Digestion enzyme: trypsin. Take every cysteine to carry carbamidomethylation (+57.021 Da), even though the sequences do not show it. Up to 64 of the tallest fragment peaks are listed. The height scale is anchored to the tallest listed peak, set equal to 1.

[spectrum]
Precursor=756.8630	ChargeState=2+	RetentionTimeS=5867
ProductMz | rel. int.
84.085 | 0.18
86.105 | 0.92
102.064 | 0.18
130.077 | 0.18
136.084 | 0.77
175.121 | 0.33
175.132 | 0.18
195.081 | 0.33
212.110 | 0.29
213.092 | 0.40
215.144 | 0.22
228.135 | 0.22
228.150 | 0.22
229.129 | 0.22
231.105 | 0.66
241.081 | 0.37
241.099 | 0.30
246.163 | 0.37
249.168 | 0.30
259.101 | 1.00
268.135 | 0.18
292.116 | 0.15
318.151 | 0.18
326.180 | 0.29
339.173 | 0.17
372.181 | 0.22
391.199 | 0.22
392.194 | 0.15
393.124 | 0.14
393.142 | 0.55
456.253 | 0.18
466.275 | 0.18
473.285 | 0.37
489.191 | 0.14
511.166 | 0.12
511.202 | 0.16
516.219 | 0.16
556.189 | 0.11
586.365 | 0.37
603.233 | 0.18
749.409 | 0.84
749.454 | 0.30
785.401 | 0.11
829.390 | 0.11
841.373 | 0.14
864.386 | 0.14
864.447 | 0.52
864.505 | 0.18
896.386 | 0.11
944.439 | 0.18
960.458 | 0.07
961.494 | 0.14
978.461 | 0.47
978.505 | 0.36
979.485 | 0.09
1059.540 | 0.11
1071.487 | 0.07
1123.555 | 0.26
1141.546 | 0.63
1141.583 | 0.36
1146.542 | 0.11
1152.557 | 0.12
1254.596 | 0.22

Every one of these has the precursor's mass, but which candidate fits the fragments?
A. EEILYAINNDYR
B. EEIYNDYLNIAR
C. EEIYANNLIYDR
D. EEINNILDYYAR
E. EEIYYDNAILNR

EEIYNDYLNIAR, labeled B. For the b and y ions, the match counts are 4 for A, 10 for B, 5 for C, 5 for D and 6 for E.

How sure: firm, 99%
Ions assigned:
mz,ion
259.101,b2
749.409,y6
231.105,a2
1141.546,y9
393.142,int. YND
864.447,y7
473.285,y4
586.365,y5
241.081,b2-H2O
246.163,y2
978.505,y8
175.121,y1
1123.555,y9-H2O
229.129,y2-NH3
372.181,b3
228.150,y2-H2O
391.199,int. IYN
456.253,y4-NH3
961.494,y8-NH3
960.458,y8-H2O